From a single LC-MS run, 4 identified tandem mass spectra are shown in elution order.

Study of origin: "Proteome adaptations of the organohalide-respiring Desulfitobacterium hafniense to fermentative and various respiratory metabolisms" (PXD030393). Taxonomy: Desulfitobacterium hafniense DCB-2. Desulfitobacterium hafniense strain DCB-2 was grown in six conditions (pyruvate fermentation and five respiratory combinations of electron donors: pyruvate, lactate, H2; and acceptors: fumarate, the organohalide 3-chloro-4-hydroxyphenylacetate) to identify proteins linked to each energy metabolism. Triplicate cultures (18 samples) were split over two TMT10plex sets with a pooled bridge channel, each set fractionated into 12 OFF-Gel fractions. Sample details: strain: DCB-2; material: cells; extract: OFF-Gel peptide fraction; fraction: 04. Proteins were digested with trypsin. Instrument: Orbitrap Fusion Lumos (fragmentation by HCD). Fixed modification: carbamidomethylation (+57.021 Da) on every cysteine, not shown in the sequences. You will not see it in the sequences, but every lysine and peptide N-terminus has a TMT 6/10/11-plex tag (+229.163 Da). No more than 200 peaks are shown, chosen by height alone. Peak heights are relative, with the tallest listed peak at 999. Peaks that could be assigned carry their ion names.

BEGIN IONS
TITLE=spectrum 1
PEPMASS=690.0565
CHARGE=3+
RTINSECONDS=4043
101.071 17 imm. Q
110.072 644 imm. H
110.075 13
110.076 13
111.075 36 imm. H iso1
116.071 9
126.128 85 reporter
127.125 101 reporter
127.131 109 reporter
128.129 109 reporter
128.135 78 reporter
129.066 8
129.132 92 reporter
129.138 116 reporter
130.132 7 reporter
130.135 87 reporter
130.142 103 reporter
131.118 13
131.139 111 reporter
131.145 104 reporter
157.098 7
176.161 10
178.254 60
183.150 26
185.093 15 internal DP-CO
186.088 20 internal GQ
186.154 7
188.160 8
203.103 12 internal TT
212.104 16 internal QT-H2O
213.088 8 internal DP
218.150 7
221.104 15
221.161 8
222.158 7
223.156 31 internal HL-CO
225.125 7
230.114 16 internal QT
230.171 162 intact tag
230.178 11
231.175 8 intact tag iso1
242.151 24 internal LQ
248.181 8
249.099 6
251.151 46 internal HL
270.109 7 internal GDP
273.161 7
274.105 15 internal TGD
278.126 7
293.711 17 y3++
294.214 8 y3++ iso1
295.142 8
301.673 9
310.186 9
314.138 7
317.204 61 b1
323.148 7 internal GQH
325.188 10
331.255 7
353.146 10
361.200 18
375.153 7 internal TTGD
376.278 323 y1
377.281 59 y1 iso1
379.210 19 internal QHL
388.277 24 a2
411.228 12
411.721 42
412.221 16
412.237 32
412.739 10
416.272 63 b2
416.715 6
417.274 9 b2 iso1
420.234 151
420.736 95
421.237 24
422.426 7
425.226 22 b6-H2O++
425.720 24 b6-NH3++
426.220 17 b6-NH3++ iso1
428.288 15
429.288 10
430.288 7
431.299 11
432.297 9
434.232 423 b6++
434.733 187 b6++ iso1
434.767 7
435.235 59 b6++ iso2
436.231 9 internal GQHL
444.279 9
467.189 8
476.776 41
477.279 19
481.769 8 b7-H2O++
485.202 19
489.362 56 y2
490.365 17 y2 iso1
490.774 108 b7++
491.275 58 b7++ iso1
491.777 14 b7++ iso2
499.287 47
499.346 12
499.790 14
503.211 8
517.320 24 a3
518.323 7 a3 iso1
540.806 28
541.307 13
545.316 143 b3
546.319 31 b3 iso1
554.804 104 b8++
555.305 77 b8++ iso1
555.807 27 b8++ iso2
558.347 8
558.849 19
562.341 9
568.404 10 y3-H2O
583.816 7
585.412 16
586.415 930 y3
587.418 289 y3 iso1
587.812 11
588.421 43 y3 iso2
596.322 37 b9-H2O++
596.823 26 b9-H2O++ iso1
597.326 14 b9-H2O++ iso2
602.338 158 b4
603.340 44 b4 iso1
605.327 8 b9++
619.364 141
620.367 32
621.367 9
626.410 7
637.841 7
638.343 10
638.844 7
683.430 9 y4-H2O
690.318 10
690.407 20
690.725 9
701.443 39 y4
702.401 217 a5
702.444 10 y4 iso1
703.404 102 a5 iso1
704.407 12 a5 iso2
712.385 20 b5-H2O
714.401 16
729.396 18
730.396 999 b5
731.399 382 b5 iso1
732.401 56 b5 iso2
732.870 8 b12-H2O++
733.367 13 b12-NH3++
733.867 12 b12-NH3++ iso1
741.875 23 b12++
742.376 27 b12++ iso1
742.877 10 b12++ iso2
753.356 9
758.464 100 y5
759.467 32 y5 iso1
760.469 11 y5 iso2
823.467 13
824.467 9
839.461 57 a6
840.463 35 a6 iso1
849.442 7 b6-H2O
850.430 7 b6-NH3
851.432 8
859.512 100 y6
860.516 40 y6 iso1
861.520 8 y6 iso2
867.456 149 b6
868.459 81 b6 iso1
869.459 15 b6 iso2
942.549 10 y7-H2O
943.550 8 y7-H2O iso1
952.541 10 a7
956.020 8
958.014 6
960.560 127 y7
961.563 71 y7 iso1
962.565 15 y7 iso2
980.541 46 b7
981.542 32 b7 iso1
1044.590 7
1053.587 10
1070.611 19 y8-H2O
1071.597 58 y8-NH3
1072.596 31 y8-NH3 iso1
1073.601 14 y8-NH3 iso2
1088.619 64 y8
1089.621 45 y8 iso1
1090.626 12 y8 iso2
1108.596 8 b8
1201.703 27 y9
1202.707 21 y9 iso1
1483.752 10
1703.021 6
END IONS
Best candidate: SVEGQHLQTTGDPIK (99%)

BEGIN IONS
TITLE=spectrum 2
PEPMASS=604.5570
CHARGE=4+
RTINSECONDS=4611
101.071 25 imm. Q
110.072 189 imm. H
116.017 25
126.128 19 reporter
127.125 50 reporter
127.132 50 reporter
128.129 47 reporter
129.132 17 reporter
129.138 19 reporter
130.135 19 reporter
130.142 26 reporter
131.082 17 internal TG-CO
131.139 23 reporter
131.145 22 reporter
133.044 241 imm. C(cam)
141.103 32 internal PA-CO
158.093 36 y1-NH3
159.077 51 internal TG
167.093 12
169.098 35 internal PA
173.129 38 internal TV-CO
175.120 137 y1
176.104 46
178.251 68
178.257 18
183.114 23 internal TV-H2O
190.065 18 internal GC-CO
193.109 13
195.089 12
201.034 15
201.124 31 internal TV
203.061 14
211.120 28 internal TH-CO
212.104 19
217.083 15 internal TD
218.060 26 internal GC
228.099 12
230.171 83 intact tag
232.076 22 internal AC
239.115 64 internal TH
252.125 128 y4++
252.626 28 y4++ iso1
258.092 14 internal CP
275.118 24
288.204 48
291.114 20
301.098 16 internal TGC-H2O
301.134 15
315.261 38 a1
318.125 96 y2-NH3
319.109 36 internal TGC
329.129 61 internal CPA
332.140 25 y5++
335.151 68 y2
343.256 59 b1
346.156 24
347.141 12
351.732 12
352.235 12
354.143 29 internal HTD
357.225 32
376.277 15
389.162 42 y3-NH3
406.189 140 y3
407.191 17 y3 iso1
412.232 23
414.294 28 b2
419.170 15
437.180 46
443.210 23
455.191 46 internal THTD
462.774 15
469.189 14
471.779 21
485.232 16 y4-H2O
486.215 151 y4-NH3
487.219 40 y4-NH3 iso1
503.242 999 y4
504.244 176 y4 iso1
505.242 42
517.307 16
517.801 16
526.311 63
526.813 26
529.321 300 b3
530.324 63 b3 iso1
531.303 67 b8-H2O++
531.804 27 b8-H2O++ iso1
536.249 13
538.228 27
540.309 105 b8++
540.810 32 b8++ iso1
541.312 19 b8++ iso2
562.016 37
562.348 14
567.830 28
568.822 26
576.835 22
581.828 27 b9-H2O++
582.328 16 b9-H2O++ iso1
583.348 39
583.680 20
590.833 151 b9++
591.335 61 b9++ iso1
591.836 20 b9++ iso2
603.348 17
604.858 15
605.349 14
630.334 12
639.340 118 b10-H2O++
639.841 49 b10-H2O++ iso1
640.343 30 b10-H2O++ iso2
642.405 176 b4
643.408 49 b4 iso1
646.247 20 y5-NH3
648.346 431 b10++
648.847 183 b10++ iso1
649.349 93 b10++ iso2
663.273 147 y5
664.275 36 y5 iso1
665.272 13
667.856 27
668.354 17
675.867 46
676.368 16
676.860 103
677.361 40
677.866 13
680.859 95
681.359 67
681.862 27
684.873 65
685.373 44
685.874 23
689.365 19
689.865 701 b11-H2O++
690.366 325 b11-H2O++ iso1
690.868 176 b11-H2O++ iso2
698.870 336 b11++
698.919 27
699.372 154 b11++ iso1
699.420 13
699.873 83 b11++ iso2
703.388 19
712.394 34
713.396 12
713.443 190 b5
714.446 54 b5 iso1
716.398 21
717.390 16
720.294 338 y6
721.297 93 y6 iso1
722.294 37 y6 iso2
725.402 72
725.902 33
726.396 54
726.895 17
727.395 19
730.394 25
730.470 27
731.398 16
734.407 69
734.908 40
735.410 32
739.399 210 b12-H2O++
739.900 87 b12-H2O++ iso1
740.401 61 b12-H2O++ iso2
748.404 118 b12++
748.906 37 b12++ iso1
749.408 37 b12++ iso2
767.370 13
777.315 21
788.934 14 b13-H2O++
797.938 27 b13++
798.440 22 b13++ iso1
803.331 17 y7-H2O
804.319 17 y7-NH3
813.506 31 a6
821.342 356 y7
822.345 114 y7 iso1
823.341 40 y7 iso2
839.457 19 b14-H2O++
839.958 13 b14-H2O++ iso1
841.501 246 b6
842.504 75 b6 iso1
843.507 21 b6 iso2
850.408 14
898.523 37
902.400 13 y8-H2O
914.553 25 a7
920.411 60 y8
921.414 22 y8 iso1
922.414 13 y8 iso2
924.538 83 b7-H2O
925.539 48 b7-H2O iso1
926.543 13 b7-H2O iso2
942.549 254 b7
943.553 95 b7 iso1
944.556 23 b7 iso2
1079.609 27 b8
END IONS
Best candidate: IADIAQTHTDTVVTGCPACR (99%)

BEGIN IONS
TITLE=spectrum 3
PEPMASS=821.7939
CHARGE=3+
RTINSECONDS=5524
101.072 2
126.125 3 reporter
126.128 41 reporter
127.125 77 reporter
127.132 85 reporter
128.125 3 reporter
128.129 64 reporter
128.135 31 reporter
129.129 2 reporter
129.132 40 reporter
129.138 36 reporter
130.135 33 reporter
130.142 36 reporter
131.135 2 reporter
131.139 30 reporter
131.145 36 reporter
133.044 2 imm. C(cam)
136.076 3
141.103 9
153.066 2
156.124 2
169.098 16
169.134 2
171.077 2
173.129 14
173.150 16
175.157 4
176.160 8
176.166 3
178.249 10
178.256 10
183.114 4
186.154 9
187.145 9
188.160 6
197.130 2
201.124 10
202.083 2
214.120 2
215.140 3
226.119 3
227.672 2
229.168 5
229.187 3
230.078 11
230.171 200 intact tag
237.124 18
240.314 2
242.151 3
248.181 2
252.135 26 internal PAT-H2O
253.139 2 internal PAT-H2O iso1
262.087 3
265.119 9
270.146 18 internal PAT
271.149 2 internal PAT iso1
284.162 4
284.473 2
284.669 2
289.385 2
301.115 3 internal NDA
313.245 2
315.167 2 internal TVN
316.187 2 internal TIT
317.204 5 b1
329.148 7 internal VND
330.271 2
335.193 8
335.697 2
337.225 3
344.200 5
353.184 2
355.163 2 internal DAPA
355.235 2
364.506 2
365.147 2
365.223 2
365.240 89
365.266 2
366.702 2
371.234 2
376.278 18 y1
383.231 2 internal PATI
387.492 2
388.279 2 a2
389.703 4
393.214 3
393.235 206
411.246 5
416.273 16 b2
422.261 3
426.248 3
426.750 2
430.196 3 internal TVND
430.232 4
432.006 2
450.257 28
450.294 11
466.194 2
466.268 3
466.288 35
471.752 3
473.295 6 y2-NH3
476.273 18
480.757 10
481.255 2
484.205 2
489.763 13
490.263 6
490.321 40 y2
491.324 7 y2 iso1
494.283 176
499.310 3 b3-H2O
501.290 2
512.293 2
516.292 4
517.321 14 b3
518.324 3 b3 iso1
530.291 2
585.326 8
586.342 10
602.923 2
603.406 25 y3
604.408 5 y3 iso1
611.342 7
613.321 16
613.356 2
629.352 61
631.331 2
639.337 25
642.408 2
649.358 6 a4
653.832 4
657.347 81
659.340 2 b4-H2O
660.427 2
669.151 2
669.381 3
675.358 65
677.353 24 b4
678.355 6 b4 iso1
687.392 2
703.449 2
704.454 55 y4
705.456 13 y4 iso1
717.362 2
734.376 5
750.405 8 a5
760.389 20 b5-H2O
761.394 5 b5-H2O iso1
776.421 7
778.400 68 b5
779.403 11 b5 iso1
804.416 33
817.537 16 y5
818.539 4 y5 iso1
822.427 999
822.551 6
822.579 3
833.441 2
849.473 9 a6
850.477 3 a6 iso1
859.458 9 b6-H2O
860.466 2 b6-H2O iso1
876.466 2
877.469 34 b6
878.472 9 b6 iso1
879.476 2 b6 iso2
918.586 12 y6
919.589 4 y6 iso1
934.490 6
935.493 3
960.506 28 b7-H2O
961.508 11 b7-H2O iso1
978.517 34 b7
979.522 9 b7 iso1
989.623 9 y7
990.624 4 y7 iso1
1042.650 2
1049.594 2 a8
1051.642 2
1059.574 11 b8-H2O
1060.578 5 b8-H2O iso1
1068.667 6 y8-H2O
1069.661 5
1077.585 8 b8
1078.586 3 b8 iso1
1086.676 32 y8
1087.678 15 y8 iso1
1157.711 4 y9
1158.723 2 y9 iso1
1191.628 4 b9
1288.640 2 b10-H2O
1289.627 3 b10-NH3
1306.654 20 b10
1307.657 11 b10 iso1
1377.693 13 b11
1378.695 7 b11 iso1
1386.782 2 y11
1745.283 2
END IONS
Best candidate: SVTCTVTVNDAPATITLNK (99%)

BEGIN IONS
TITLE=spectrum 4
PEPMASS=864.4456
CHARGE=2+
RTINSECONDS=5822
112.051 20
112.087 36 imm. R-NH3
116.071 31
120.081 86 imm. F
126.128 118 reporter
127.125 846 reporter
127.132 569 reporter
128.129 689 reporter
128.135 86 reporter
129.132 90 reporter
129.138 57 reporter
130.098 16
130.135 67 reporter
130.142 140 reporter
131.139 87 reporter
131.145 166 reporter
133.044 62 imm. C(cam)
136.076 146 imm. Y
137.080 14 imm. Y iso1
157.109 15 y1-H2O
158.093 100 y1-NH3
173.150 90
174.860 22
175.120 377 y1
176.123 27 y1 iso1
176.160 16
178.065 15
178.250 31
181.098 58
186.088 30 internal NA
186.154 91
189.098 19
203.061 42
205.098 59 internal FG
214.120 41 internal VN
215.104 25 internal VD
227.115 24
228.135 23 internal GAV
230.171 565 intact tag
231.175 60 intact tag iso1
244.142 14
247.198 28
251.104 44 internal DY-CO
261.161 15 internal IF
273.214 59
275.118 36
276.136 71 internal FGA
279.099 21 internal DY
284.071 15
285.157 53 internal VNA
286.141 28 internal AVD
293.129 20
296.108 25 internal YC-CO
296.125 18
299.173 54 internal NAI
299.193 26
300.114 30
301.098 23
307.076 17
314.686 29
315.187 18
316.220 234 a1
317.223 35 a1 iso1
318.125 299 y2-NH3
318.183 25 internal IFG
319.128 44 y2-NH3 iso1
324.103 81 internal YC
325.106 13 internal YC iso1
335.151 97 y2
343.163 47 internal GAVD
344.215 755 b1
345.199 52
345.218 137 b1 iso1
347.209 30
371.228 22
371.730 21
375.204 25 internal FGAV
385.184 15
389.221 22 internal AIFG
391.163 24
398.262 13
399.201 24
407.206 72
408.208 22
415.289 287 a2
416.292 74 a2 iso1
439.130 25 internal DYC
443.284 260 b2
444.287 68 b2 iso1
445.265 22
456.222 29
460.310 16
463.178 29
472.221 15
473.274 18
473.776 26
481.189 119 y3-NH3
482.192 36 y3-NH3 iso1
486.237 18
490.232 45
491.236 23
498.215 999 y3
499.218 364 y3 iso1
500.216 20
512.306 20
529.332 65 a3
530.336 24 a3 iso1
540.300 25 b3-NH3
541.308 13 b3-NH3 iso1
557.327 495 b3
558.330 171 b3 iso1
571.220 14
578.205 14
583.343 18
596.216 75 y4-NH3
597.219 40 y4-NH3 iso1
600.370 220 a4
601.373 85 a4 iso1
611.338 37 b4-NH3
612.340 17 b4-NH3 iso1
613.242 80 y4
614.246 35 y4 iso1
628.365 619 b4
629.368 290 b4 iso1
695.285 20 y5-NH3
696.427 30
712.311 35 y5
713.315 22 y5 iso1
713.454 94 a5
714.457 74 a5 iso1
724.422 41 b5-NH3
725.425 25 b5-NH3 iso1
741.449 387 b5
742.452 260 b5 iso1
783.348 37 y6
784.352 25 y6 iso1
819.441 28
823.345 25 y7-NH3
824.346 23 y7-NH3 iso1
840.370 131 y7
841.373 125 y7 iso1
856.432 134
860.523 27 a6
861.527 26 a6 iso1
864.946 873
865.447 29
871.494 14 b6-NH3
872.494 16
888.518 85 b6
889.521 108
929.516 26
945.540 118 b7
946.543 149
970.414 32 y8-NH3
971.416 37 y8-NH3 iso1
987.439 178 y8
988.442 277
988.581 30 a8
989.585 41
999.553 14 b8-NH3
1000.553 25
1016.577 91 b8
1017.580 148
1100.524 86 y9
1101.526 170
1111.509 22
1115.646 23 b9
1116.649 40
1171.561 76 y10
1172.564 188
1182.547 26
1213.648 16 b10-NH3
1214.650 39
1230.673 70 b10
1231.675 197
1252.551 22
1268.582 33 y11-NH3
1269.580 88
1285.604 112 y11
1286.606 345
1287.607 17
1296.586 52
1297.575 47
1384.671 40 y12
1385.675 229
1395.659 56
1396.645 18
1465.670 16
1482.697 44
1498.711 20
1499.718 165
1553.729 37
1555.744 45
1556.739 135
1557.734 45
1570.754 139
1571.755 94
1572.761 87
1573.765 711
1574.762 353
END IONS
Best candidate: NVNAIFGAVDYCR (99%)